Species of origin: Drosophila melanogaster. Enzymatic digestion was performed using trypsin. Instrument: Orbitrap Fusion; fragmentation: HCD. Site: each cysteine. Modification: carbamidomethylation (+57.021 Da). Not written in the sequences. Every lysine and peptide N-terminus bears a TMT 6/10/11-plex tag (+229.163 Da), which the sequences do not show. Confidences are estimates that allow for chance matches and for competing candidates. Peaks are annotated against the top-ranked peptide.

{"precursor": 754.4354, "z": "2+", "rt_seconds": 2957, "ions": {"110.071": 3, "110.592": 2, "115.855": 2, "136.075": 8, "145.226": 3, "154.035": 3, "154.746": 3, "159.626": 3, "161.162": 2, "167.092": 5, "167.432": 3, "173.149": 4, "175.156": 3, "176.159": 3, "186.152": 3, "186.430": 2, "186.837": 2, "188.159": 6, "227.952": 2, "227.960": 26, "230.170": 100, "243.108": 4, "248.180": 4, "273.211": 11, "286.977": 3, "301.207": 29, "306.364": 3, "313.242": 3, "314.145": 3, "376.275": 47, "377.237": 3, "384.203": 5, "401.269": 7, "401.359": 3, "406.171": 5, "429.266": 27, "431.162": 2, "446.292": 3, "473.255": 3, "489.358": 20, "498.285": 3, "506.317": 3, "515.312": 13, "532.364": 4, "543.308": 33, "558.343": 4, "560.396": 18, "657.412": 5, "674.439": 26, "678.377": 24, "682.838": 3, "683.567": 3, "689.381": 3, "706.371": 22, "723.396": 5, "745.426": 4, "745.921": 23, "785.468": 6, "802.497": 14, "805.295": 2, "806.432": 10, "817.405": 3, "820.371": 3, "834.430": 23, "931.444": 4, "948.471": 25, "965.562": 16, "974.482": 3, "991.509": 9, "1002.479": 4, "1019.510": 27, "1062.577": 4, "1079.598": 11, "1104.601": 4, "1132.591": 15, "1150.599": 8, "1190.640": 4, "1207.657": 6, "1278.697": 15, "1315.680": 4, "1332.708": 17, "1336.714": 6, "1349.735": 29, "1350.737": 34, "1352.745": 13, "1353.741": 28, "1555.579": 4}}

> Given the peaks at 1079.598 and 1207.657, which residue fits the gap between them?
The two peaks differ by 128.059; this matches glutamine (Q), residue mass 128.059.

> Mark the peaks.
{"376.275": "y1 +K", "489.358": "y2 +L", "560.396": "y3 +A", "674.439": "y4 +N", "802.497": "y5 +Q", "965.562": "y6 +Y", "1079.598": "y7 +N", "1207.657": "y8 +Q", "301.207": "b1 +A", "429.266": "b2 +Q", "543.308": "b3 +N", "706.371": "b4 +Y", "834.430": "b5 +Q", "948.471": "b6 +N", "1019.510": "b7 +A", "1132.591": "b8 +L", "657.412": "y4-NH3", "785.468": "y5-NH3", "1062.577": "y7-NH3", "1190.640": "y8-NH3", "817.405": "b5-NH3", "931.444": "b6-NH3", "1002.479": "b7-NH3", "273.211": "a1", "401.269": "a2", "515.312": "a3", "678.377": "a4", "806.432": "a5", "991.509": "a7", "1104.601": "a8", "745.426": "parent-H2O++", "745.921": "parent-NH3++", "243.108": "int(QN)", "314.145": "int(QNA)", "406.171": "int(QNY)", "136.075": "immonium Y", "230.170": "cleaved tag"}

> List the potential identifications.
AQNYQNALK
Conf.: 99%
Next best: -

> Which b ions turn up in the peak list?
b1, b2, b3, b4, b5, b6, b7 and b8.